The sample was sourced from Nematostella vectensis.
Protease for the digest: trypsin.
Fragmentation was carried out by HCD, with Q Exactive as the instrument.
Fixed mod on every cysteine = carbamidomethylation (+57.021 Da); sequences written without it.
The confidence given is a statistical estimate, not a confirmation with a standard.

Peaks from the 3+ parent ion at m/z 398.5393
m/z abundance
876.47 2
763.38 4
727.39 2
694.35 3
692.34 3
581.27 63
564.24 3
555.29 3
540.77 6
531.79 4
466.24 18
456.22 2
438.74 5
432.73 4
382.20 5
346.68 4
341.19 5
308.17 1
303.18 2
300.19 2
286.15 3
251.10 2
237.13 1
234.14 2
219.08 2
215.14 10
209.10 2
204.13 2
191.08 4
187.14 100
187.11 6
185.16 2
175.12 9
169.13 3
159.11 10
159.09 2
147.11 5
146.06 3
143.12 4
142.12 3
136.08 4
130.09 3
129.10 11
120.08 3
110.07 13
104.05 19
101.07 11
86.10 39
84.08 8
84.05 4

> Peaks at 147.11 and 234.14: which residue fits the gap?
Measured gap 87.03 versus residue mass 87.03: a match to serine (S).

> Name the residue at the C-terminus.
That is lysine (K).

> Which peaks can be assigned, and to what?
147.11 [y1+], 234.14 [y2+], 727.39 [y6+], 432.73 [y7++], 540.77 [y9++], 129.10 [y1-H2O+], 130.09 [y1-NH3+], 84.05 [imm. E-H2O], 84.08 [imm. K-NH3], 86.10 [imm. L/I], 110.07 [imm. H], 159.09 [imm. W]

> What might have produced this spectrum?
ISEHAVHWSK (very high)